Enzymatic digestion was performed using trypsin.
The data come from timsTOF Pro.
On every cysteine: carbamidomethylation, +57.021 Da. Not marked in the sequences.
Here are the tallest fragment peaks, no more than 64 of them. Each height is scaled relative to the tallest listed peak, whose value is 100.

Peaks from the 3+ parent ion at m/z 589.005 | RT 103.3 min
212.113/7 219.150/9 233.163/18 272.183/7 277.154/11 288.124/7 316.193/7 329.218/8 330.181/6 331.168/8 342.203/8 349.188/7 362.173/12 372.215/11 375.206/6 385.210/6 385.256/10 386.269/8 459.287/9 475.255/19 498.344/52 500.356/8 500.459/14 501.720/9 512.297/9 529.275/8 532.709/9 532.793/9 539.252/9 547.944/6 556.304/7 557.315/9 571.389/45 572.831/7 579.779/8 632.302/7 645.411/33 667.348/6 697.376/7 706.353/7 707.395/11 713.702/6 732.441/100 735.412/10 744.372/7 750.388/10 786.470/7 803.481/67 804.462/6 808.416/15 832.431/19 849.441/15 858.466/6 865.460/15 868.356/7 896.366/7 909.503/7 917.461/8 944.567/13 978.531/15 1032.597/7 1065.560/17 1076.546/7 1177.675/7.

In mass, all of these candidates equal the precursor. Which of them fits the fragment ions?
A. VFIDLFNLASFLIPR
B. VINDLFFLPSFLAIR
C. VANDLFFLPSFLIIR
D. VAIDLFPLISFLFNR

Answer: A
Per candidate, the matched b and y ions number 9 for A, 2 for B, 0 for C and 0 for D.

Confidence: high, 99%
Peak identities: y6 at 732.44, y7 at 803.48, y4 at 498.34, y5 at 645.41, b4 at 475.26, b7-NH3 at 832.43, b7 at 849.44, b6 at 735.41, y3 at 385.26, a2 at 219.15, int. IDL at 342.20, y10 at 1177.68, int. LFN at 375.21